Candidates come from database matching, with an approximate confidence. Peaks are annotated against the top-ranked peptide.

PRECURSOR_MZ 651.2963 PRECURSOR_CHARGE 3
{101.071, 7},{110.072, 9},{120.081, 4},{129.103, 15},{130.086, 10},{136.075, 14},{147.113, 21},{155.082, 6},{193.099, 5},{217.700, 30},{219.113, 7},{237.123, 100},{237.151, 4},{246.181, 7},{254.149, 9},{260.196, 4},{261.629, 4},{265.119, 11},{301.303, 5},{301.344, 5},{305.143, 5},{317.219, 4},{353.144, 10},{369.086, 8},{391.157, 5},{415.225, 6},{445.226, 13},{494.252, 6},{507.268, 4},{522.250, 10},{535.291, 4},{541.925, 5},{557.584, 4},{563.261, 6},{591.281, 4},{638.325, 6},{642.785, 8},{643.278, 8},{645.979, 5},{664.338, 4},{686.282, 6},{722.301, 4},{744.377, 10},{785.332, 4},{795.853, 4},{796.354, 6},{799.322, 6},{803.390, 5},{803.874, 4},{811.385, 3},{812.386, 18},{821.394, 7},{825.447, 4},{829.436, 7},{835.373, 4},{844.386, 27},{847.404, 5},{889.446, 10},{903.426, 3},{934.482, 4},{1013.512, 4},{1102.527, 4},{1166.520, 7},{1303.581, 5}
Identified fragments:
m/z 147.11: y1
m/z 246.18: y2
m/z 317.22: y3
m/z 535.29: y5
m/z 664.34: y6
m/z 889.45: y8
m/z 445.23: y8++
m/z 1166.52: y11
m/z 1303.58: y12
m/z 795.85: y15++
m/z 844.39: y16++
m/z 563.26: y16+++
m/z 265.12: b2
m/z 129.10: y1-H2O
m/z 130.09: y1-NH3
m/z 825.45: y8-CH4SO
m/z 1102.53: y11-CH4SO
m/z 812.39: y16-CH4SO++
m/z 835.37: y16-H2O++
m/z 237.12: a2
m/z 155.08: internal PG
m/z 254.15: internal PGV
m/z 522.25: internal PGVMH
m/z 101.07: Imm-Q
m/z 110.07: Imm-H
m/z 136.08: Imm-Y
m/z 796.35: y15++ iso1
Best match: TYPGVMHSSCPQEM(+15.99)AAVK
Chance of being right: 99%
Molecular formula: C82H130N22O27S3; Theoretical neutral mass: 1950.8638 Da; Mass error: +1.7 ppm; Explained intensity: 61%; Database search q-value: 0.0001; Source protein: Acyl-protein thioesterase 2 (Lypla2, Q9WTL7); Location: 204-221; Precursor neutral mass: 1950.867 Da; Order not shown by the fragments: T1-Y2, G4-M6, S8-C10, P11-Q12, M14-A15

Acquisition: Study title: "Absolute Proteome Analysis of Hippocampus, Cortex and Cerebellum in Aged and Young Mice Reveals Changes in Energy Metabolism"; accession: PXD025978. The specimen is from Mus musculus. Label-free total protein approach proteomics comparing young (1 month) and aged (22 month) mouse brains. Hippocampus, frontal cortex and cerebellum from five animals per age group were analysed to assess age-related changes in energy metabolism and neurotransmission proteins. Conditions of this sample: strain: C57BL/10J; extract: SDS lysate, MED FASP LysC and trypsin digest. The proteins had been digested by trypsin. Spectra were acquired by HCD fragmentation; the instrument was Q Exactive HF.